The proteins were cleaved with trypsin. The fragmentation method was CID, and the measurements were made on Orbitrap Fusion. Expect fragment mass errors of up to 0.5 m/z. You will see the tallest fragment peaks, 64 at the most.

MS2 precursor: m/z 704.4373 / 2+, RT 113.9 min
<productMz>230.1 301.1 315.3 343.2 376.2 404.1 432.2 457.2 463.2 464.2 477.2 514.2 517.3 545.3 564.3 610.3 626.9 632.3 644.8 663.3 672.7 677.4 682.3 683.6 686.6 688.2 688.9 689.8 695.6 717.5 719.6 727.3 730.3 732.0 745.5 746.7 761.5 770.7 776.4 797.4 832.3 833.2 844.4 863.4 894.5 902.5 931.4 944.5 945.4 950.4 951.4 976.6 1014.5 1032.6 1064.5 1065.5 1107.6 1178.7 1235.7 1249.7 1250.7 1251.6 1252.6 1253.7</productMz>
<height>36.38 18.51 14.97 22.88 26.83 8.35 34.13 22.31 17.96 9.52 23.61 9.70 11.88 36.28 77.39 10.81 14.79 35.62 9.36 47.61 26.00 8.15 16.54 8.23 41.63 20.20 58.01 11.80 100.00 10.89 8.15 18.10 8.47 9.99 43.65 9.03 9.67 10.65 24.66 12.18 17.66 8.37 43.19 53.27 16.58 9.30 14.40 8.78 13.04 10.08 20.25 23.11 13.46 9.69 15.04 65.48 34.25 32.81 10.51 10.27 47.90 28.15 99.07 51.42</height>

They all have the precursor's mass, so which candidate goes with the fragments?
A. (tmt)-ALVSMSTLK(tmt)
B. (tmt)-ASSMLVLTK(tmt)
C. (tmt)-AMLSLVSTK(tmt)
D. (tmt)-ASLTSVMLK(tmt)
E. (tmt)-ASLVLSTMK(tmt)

C, peptide (tmt)-AMLSLVSTK(tmt). Matched b and y ion counts: 5 for A, 8 for B, 16 for C, 7 for D and 5 for E.

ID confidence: firm, 99%
Labelled peaks: 301.1 b1, 376.2 y1, 404.1 a2, 432.2 b2, 477.2 y2, 517.3 a3, 545.3 b3, 564.3 y3, 632.3 b4, 663.3 y4, 695.6 prec-H2O++, 727.3 b5-H2O, 745.5 b5, 776.4 y5, 844.4 b6, 863.4 y6, 931.4 b7, 976.6 y7, 1014.5 b8-H2O, 1032.6 b8, 1107.6 y8